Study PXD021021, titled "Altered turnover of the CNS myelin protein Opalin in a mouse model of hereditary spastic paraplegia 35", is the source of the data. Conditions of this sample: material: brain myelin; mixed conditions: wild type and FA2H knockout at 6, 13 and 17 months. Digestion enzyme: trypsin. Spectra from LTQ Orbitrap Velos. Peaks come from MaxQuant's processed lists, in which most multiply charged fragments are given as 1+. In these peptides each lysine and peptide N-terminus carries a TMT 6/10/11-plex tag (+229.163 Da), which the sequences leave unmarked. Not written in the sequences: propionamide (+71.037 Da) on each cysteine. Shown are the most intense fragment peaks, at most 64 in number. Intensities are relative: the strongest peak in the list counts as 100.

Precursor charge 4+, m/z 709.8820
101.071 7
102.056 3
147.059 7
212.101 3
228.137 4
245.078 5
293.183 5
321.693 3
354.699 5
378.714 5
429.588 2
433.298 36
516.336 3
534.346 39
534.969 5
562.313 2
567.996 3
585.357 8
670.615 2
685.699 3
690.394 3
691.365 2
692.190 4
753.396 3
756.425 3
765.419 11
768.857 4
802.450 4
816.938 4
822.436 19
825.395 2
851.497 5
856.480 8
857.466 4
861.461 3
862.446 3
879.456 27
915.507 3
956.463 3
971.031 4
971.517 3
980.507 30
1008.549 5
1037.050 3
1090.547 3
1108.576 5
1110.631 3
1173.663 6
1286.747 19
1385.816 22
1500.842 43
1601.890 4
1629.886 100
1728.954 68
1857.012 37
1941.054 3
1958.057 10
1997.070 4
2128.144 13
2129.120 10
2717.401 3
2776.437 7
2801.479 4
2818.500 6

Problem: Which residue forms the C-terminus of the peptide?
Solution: That is lysine (K).

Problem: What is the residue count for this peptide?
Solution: The peptide is 20 residues long.

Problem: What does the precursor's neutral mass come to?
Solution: 2835.499 Da, where the mass equals 4 times (m/z − 1.00728).

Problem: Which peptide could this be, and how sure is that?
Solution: KHGCAFLVDEVQTGGGCTGK (secure)

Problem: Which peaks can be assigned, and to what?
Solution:
101.071 imm(Q)
102.056 imm(E)
245.078 int(DE)
354.699 y4(2+)
429.588 b7(3+)
433.298 y2
516.336 y3-H2O
534.346 y3
765.419 y5
822.436 y6
879.456 y7
980.507 y8
1090.547 y9-H2O
1173.663 b6
1286.747 b7
1385.816 b8
1500.842 b9
1601.890 a10
1629.886 b10
1728.954 b11
1857.012 b12
1958.057 b13
1997.070 b14-H2O
2129.120 b16

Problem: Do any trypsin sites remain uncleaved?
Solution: The number of missed sites is 1: after K1.